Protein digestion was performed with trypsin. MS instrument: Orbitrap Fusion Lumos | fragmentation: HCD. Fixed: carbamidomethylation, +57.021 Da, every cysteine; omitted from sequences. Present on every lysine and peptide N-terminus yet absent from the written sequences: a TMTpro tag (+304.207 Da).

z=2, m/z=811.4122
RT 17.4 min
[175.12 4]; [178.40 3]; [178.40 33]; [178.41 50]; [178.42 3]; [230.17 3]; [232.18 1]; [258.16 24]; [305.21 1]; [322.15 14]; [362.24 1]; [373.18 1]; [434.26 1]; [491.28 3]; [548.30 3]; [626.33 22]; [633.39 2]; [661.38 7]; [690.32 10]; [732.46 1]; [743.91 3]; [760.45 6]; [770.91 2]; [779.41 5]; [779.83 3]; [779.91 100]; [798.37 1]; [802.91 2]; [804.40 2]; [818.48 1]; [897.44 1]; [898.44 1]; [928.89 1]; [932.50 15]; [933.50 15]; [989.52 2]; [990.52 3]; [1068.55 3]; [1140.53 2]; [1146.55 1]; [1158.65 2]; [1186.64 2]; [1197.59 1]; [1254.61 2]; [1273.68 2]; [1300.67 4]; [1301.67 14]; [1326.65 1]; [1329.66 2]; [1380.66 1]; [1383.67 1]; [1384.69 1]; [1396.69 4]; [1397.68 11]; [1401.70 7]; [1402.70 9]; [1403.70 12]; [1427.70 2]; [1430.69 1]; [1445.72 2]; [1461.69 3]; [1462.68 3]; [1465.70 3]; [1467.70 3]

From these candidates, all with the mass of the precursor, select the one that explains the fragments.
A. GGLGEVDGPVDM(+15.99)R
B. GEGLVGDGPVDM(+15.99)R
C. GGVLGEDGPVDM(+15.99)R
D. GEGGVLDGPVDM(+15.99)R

B (GEGLVGDGPVDM(+15.99)R). Matches among the b and y ions: 7 for A, 11 for B, 7 for C and 9 for D.

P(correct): 99%
Interpreted peaks: 258.16 -> y2-CH4SO, 626.33 -> y6-CH4SO, 933.50 -> b7 M+1, 932.50 -> b7, 322.15 -> y2, 690.32 -> y6, 661.38 -> b4, 760.45 -> b5, 779.41 -> parent-CH4SO++, 1300.67 -> b11, 175.12 -> y1, 491.28 -> b2, 548.30 -> b3, 802.91 -> parent-NH3++, 989.52 -> b8, 633.39 -> a4, 798.37 -> y8-CH4SO, 362.24 -> b1, 305.21 -> tag ion, 732.46 -> a5, 898.44 -> y9-CH4SO M+1, 897.44 -> y9-CH4SO, 373.18 -> y3-CH4SO